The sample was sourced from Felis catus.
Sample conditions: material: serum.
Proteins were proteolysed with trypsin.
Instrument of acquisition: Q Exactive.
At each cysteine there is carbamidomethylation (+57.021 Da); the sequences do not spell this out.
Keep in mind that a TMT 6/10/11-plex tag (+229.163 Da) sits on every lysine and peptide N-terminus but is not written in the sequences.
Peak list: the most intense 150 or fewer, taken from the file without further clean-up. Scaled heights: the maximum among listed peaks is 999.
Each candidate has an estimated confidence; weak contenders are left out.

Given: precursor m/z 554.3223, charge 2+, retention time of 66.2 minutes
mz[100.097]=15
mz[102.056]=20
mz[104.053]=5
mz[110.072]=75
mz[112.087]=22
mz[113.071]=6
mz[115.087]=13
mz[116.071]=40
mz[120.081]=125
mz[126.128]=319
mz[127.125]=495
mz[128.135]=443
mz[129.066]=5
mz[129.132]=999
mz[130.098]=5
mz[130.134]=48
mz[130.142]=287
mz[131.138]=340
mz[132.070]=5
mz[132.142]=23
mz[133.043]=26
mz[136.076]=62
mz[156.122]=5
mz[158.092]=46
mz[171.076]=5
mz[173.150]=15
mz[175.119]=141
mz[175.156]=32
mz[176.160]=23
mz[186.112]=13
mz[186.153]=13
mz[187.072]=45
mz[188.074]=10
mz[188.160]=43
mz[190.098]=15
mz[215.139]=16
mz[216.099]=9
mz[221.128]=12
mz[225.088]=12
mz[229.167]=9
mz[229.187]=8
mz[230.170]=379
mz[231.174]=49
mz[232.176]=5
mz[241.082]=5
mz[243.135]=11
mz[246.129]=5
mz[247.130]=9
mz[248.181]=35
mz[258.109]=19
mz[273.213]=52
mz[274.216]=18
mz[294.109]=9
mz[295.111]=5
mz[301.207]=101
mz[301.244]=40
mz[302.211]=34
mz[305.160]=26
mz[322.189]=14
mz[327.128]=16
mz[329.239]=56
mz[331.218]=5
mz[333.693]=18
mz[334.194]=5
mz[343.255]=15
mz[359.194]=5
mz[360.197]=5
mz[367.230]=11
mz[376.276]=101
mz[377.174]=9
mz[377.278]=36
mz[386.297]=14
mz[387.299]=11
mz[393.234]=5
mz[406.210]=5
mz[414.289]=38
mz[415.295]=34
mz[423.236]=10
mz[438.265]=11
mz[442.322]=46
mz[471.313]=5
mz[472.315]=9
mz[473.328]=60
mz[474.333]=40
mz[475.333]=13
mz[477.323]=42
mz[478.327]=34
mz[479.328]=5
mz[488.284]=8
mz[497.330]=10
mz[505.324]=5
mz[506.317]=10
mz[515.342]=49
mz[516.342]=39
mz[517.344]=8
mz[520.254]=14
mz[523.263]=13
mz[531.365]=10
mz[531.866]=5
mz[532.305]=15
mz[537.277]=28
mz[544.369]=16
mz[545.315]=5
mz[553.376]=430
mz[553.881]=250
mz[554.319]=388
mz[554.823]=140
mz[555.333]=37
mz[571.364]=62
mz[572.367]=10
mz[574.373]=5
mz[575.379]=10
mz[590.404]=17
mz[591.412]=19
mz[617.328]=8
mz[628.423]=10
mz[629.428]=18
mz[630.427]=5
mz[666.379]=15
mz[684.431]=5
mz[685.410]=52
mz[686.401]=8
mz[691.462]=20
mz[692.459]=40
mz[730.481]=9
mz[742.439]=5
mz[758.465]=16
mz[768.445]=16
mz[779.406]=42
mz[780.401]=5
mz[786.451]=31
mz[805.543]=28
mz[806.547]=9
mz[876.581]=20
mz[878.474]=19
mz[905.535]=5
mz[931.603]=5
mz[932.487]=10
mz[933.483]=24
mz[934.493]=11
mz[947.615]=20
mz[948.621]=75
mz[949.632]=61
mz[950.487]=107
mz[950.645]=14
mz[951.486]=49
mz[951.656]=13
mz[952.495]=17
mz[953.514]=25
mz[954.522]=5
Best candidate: VLENTFR - 99%
Mods: only the fixed ones; Formula: C47[13C]4H83N12[15N]O14; Calculated monoisotopic mass: 1106.6287 Da; Bonds covered: 6 of 6; Order not shown by the fragments: none
Identified fragments: 102.056 imm. E, 112.087 imm. R-NH3, 120.081 imm. F, 126.128 reporter ion, 127.125 reporter ion, 128.135 reporter ion, 129.132 reporter ion, 130.134 reporter ion, 130.142 reporter ion, 131.138 reporter ion, 132.142 reporter ion M+1, 158.092 y(1)-NH3, 175.119 y(1), 230.170 intact tag, 231.174 intact tag M+1, 232.176 intact tag M+2, 301.244 a(1), 305.160 y(2)-NH3, 322.189 y(2), 329.239 b(1), 406.210 y(3)-NH3, 423.236 y(3), 442.322 b(2), 520.254 y(4)-NH3, 537.277 y(4), 545.315 precursor-H2O(2+), 554.319 precursor(2+), 554.823 precursor(2+) M+1, 571.364 b(3), 572.367 b(3) M+1, 685.410 b(4), 758.465 a(5), 768.445 b(5)-H2O, 779.406 y(6), 786.451 b(5)